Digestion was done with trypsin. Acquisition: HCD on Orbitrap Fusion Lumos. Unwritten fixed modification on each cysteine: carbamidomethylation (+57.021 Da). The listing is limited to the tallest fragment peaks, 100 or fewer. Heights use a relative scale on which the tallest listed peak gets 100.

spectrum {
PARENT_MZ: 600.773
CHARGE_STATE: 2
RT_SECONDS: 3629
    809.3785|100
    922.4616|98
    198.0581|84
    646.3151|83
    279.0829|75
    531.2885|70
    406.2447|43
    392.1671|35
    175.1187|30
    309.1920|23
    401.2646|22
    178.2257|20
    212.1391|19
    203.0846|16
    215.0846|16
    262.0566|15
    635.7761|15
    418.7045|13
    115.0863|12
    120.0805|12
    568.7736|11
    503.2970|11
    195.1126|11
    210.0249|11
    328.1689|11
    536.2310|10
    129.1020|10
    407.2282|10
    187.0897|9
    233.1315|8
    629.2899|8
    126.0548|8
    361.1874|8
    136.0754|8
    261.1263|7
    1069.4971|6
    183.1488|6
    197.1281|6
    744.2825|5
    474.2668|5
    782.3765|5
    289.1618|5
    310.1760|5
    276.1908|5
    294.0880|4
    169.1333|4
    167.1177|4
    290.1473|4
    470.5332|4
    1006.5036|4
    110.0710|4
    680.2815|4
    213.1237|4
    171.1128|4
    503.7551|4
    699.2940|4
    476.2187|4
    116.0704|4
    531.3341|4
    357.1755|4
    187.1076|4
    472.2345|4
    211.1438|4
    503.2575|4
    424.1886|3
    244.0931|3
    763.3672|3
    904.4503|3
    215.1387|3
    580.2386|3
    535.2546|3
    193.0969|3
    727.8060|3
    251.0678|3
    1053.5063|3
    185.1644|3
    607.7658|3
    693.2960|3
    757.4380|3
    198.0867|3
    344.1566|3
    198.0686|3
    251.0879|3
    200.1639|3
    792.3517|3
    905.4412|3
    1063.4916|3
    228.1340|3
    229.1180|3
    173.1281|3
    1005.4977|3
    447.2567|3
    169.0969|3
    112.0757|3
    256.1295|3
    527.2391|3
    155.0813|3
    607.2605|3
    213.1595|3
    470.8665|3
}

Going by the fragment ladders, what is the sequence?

The precursor m/z of 600.773 at charge 2+ translates to a neutral mass of 1199.531 Da.

y series, C-terminal end first, starting from the mass of water plus a proton (19.018):
y1 175.1187: +156.1009 = R
y2 290.1473: +115.0286 = D
y4 474.2668: +184.1195 = perhaps A + L/I (order unknown)
y5 531.2885: +57.0217 = G
y6 646.3151: +115.0266 = D
y7 809.3785: +163.0634 = Y
y8 922.4616: +113.0831 = L/I
y9 1069.4971: +147.0355 = M(+15.99)
From the last y ion up to MH+: 131.04 = M

Start at 1.007 (a proton) and follow the b series from the N-terminus:
b2 279.0829: +278.0756 = perhaps D + Y, or M + M(+15.99) (order unknown)
b3 392.1671: +113.0842 = L/I

That gives MM(ox)LYDG<gap 184.1195>DR; these steps do not settle the rest. Each L may be isoleucine.

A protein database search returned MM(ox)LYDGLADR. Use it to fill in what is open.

Gap 184.1195 -> LA (184.121)
Its calculated mass is 1199.531 Da, and the precursor gives 1199.531.

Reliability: secure, 98%
Annotation: 136.0754 is immonium Y, 171.1128 is internal GL, 175.1187 is y1, 215.0846 is b2-CH4SO, 233.1315 is internal M(ox)L-CO, 251.0879 is a2, 261.1263 is internal M(ox)L, 279.0829 is b2, 290.1473 is y2, 328.1689 is b3-CH4SO, 344.1566 is y3-NH3, 357.1755 is internal DGLA, 392.1671 is b3, 424.1886 is internal M(ox)LY, 474.2668 is y4, 531.2885 is y5, 535.2546 is y9++, 568.7736 is p-CH4SO++, 629.2899 is y6-NH3, 646.3151 is y6, 792.3517 is y7-NH3, 809.3785 is y7, 904.4503 is y8-H2O, 905.4412 is y8-NH3, 922.4616 is y8, 1005.4977 is y9-CH4SO, 1069.4971 is y9